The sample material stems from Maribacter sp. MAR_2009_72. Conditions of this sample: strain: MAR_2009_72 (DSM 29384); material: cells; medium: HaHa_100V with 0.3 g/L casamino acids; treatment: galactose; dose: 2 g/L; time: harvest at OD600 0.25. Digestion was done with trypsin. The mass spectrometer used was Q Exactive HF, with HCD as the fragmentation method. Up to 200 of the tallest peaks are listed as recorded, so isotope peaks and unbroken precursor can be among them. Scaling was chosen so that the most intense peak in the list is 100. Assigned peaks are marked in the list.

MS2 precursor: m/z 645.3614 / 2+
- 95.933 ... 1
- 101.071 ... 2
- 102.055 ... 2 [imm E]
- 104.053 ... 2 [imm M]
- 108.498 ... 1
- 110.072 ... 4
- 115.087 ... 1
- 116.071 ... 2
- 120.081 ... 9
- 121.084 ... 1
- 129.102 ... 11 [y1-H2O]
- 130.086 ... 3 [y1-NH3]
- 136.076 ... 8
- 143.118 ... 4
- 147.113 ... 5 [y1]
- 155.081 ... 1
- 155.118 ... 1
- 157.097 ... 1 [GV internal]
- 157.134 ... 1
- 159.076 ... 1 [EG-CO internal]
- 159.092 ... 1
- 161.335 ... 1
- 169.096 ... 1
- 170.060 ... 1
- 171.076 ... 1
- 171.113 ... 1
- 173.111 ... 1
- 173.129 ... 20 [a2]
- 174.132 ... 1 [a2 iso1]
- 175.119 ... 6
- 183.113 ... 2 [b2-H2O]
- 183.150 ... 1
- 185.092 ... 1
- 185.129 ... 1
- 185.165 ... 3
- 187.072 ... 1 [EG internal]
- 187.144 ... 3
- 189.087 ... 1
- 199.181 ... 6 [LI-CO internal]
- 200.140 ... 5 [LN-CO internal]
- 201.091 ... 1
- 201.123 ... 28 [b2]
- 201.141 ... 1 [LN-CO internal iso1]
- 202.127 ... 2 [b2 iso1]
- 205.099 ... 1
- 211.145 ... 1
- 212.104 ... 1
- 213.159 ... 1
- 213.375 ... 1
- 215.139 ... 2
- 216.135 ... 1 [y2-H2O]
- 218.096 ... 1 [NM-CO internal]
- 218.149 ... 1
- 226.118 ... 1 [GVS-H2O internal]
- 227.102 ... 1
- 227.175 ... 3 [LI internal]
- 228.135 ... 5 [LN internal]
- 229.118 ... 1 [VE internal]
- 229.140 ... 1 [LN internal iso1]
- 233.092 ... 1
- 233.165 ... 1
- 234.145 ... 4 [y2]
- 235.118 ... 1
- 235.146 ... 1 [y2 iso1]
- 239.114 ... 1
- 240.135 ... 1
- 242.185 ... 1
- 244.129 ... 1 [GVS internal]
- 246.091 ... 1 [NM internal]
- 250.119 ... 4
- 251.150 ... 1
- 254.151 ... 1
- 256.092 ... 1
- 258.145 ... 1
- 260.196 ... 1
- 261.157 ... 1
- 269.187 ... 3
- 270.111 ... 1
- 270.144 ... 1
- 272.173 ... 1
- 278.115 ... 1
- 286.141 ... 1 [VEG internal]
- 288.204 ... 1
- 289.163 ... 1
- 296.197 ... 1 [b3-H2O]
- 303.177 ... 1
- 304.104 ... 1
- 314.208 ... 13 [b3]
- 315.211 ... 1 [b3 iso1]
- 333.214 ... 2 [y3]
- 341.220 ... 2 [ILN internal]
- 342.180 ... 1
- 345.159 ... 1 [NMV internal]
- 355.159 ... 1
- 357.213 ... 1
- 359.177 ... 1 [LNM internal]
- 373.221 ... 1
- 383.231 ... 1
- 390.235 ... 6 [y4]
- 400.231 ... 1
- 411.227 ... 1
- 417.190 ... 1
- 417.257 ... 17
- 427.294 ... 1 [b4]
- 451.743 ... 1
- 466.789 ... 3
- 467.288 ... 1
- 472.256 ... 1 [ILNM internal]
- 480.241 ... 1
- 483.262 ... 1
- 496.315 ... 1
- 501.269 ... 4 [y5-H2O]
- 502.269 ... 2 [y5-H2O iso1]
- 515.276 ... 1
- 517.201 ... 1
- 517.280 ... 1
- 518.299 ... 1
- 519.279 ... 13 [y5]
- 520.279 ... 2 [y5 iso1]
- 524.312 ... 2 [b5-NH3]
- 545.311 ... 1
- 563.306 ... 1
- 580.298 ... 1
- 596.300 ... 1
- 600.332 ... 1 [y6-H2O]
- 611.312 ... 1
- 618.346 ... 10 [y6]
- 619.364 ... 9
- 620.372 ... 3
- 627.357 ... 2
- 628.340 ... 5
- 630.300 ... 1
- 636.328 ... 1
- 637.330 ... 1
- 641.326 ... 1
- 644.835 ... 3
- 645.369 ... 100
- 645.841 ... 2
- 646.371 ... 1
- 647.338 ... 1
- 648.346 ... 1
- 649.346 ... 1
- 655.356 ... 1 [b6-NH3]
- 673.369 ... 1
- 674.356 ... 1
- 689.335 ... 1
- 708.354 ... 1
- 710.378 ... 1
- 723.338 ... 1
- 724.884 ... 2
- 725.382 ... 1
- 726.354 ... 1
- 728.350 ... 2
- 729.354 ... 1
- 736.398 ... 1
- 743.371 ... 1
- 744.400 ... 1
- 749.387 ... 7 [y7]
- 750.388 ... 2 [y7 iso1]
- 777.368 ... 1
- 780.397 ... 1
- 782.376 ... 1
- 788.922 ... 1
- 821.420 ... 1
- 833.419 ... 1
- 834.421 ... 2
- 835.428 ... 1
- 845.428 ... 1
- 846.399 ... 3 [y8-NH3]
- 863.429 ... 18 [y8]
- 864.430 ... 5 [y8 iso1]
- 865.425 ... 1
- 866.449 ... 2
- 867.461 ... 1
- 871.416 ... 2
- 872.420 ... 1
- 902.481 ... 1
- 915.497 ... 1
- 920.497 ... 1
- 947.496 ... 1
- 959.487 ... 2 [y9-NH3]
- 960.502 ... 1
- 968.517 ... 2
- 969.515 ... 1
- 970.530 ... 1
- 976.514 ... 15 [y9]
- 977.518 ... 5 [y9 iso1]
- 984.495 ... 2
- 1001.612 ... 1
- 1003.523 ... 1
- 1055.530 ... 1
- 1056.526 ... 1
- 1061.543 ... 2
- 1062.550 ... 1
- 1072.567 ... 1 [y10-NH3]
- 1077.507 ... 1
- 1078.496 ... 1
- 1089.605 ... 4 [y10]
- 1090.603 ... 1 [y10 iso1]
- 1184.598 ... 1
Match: SLILNMVEGVSK
Est. probability: 99%
Calculated mass: 1288.7061 Da
Error: +1.7 ppm
Explained intensity: 44%
Cleavages seen: 10 of 11
Precursor neutral mass: 1288.708 Da